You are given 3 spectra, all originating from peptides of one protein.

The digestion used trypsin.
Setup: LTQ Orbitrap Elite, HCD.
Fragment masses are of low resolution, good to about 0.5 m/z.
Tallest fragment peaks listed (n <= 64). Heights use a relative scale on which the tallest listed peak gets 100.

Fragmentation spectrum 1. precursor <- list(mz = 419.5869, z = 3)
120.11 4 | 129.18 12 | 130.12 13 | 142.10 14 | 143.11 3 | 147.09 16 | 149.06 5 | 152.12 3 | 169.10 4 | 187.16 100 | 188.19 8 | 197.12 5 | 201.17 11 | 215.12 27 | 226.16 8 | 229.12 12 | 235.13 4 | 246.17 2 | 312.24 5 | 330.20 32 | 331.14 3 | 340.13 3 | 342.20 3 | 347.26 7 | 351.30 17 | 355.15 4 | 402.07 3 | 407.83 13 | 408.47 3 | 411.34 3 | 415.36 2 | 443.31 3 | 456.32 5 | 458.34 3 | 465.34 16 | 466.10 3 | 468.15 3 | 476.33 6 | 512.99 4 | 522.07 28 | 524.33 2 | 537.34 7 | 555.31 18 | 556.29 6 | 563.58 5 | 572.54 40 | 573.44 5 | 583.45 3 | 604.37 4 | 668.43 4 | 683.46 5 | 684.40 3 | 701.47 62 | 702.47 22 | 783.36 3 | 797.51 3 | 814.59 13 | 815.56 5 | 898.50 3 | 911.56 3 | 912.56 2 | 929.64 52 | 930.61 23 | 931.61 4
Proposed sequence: ITIDLPKETVK (99%)
Peaks accounted for: 129.18 y1-H2O+; 130.12 y1-NH3+; 147.09 y1+; 187.16 a2+; 197.12 b2-H2O+; 215.12 b2+; 246.17 y2+; 330.20 y3-NH3+; 347.26 y3+; 351.30 y6++; 407.83 y7++; 443.31 b4+; 458.34 y4-H2O+; 465.34 y8++; 476.33 y4+; 522.07 y9++; 572.54 y10++; 604.37 y5+; 683.46 y6-H2O+; 701.47 y6+; 702.47 y6+ M+1; 797.51 y7-NH3+; 814.59 y7+; 815.56 y7+ M+1; 911.56 y8-H2O+; 929.64 y8+; 930.61 y8+ M+1

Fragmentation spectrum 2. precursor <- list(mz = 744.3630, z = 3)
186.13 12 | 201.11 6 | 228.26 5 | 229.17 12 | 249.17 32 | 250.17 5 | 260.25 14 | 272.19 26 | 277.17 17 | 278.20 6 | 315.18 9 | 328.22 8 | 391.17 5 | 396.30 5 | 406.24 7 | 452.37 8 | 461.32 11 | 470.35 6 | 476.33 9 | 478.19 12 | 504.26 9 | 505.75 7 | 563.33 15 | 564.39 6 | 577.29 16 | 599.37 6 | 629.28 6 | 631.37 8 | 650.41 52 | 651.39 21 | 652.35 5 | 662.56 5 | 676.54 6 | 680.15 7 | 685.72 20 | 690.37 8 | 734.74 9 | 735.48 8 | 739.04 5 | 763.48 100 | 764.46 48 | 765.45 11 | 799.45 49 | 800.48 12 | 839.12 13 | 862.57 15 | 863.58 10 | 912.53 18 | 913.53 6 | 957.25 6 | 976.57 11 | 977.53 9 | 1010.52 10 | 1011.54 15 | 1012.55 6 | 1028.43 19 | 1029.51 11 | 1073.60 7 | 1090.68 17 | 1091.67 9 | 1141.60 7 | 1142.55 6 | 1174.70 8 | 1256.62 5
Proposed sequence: LYETDM(ox)TSAINNVLSSTDIK (99%)
Peaks accounted for: 249.17 a2+; 260.25 y2+; 277.17 b2+; 406.24 b3+; 476.33 y4+; 563.33 y5+; 564.39 y5+ M+1; 650.41 y6+; 651.39 y6+ M+1; 676.54 b12-H2O++; 685.72 b12++; 734.74 b13++; 763.48 y7+; 764.46 y7+ M+1; 862.57 y8+; 863.58 y8+ M+1; 976.57 y9+; 1010.52 b9-H2O+; 1028.43 b9+; 1029.51 b9+ M+1; 1073.60 y10-NH3+; 1090.68 y10+; 1091.67 y10+ M+1; 1141.60 b10+; 1142.55 b10+ M+1

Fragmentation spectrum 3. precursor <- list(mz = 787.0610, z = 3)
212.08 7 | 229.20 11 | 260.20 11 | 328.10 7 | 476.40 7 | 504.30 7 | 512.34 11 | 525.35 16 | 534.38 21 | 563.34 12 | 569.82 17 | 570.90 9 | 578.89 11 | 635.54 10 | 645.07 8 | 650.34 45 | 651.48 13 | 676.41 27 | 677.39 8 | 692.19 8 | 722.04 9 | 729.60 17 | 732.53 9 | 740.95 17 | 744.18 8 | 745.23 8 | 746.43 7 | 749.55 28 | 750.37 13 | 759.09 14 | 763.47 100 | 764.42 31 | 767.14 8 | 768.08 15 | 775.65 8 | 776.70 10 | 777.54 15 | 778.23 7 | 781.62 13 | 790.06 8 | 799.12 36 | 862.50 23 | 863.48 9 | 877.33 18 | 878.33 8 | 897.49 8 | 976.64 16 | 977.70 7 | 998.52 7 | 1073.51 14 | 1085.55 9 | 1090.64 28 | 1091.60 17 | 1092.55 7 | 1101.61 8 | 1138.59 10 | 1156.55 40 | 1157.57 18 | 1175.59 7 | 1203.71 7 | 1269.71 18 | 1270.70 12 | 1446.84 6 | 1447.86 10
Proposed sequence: KLYETDM(ox)TSAINNVLSSTDIK (99%)
Peaks accounted for: 260.20 y2+; 476.40 y4+; 534.38 b4+; 563.34 y5+; 569.82 b10-H2O++; 578.89 b10++; 635.54 b11++ or b5+; 650.34 y6+; 651.48 y6+ M+1; 749.55 b13++; 763.47 y7+; 764.42 y7+ M+1; 790.06 b14-H2O++; 799.12 b14++; 862.50 y8+; 863.48 y8+ M+1; 897.49 b7+; 976.64 y9+; 977.70 y9+ M+1; 998.52 b8+; 1085.55 b9+; 1090.64 y10+; 1091.60 y10+ M+1; 1138.59 b10-H2O+; 1156.55 b10+; 1157.57 b10+ M+1; 1203.71 y11+; 1269.71 b11+; 1270.70 b11+ M+1

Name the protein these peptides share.
GerMN domain-containing protein (Ccel_2460, B8I624, Ruminiclostridium cellulolyticum).

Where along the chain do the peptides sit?
KLYETDMTSAINNVLSSTDIK (100-120), LYETDMTSAINNVLSSTDIK (101-120), ITIDLPKETVK (131-141).

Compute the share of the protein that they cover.
In residues: 32 of 215, or 15%.